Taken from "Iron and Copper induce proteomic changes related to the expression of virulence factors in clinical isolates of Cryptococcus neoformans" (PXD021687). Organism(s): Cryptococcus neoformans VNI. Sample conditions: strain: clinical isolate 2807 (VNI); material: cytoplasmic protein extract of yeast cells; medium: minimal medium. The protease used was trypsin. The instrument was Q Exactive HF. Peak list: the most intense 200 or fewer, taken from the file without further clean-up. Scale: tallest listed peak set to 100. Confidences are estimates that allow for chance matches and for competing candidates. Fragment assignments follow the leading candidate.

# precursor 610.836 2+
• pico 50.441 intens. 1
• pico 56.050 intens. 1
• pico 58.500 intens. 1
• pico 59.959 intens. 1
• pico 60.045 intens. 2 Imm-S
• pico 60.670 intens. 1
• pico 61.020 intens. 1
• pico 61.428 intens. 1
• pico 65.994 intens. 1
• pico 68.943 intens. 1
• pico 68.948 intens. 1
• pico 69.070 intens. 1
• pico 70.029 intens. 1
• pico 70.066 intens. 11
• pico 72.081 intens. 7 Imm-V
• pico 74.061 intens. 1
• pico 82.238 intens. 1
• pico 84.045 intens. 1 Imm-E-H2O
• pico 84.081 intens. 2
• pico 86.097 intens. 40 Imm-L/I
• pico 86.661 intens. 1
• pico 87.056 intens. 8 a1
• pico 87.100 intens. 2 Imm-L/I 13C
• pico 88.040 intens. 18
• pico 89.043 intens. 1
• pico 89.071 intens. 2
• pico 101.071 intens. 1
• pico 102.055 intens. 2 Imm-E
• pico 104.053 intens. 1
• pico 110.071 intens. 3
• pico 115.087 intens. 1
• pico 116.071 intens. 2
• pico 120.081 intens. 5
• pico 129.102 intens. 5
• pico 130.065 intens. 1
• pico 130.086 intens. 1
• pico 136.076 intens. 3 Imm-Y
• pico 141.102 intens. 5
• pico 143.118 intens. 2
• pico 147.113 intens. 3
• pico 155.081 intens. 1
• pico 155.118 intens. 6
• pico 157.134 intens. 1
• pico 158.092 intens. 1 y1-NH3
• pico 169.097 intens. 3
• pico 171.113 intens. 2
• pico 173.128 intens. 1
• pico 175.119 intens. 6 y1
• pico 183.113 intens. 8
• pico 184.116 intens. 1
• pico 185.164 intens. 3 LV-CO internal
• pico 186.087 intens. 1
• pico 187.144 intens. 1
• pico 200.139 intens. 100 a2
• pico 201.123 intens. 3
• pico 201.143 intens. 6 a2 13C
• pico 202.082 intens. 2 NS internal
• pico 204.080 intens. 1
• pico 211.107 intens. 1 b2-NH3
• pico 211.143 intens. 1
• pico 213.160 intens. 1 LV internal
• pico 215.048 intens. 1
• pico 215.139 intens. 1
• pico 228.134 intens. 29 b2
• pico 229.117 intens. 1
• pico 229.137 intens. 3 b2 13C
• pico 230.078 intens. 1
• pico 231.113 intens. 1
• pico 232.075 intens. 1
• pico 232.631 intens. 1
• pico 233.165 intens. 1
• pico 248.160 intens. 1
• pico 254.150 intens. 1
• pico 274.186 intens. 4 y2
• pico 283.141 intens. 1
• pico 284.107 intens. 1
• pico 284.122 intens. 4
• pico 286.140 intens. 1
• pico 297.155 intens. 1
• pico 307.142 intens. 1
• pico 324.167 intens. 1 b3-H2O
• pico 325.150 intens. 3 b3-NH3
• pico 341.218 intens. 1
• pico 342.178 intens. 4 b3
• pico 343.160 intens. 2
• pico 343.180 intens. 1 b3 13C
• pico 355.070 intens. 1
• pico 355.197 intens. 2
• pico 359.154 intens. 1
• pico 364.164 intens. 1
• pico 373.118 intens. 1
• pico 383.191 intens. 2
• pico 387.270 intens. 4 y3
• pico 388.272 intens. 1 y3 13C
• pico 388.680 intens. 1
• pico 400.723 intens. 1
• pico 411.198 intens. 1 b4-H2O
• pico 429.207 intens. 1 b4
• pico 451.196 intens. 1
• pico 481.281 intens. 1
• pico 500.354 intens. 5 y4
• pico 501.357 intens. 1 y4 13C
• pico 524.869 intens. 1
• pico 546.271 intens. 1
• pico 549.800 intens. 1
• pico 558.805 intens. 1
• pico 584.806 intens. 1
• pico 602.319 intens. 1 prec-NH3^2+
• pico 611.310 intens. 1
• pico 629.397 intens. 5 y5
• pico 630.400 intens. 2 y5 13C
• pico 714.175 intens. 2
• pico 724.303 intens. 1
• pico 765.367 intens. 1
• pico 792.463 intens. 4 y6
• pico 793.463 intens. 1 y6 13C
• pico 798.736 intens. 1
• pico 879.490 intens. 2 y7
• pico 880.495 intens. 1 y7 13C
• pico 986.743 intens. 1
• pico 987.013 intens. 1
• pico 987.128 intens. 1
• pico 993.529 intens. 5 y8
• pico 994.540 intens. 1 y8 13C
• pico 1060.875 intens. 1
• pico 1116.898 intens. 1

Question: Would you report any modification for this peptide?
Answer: The answer is no.

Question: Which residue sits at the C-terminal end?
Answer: Arginine [R].

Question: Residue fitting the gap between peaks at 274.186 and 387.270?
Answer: That is a gap of 113.084, so it matches leucine or isoleucine (L/I) (residue mass 113.084).

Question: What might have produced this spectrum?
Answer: NINSYELLVR (very high)

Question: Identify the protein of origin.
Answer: CAP64 gene product-related (CNAG_00701, J9VMB3), residues 223 to 232; number of other genes with the same peptide: 1.

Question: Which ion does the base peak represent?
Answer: Peak at m/z 200.139, assigned a2: the first 2 residues (NI), charge 1+, minus CO.

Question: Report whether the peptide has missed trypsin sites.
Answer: It has none.

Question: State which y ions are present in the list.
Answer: y1, y2, y3, y4, y5, y6, y7 and y8.